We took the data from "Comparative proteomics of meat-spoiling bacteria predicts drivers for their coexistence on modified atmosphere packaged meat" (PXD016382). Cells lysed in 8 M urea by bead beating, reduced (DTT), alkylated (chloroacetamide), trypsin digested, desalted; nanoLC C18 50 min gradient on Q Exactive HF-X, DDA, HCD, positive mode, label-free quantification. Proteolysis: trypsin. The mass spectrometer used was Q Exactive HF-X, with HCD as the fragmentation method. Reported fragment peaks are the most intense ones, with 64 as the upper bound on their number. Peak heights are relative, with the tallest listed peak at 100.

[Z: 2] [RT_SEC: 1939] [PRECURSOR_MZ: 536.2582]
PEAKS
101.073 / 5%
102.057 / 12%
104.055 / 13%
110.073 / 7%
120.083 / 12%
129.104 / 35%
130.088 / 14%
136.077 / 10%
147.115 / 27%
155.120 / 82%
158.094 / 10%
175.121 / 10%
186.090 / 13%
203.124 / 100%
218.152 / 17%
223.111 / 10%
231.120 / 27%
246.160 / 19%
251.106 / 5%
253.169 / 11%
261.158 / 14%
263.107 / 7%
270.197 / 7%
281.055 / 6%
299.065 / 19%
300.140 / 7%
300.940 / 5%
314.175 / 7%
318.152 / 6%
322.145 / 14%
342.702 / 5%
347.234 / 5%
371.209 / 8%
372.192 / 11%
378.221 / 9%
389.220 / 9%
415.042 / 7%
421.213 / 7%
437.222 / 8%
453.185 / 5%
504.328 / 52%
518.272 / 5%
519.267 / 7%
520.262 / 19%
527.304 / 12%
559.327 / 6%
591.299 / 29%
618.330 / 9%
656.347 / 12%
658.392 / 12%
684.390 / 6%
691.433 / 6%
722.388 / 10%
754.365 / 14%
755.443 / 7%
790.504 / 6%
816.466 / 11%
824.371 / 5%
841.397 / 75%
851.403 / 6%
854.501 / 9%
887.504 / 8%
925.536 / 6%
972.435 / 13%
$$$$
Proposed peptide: VMSYAMQNK (confidence 99%)
PTMs: none | Monoisotopic mass: 1070.4889 Da | Bonds covered: 8 of 8 | Residues the ladder does not order: none
Assignments: 101.073 [imm(Q)] | 104.055 [imm(M)] | 129.104 [y(1)-18] | 130.088 [y(1)-17] | 136.077 [imm(Y)] | 147.115 [y(1)] | 203.124 [a(2)] | 223.111 [int. SY-28] | 231.120 [b(2)] | 251.106 [int. SY] | 261.158 [y(2)] | 300.140 [b(3)-18] | 318.152 [b(3)] | 322.145 [int. SYA] | 371.209 [y(3)-18] | 372.192 [y(3)-17] | 389.220 [y(3)] | 453.185 [int. MSYA] | 520.262 [y(4)] | 591.299 [y(5)] | 754.365 [y(6)] | 824.371 [y(7)-17] | 841.397 [y(7)] | 972.435 [y(8)]
Another precursor seems to contribute: NAASAVVVDAR (2+, m/z 536.80): 175.121 [y(1)] | 186.090 [b(2)] | 246.160 [y(2)] | 559.327 [y(5)] | 658.392 [y(6)] | 816.466 [y(8)] | 887.504 [y(9)]